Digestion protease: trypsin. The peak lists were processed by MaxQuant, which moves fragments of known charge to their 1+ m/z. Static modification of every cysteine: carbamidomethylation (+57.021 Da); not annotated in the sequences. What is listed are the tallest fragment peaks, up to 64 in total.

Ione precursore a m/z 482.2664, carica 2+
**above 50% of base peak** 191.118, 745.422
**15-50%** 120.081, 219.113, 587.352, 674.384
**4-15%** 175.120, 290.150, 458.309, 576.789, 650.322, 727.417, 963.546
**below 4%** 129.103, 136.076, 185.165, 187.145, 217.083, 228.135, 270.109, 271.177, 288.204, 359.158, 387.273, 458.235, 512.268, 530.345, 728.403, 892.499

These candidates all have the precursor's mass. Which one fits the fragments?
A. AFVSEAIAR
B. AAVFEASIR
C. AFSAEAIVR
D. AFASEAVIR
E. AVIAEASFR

AFASEAVIR, option D. Matched fragment ions of the b and y series: 4 for A, 3 for B, 7 for C, 10 for D and 2 for E.

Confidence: 99%
Peak assignments: imm. F (120.08); y1 (175.12); a2 (191.12); int(SE) (217.08); b2 (219.11); y2-NH3 (271.18); y2 (288.20); b3 (290.15); int(ASEA) (359.16); y3 (387.27); y4 (458.31); y5 (587.35); y6 (674.38); y7-H2O (727.42); y7 (745.42); y8 (892.50)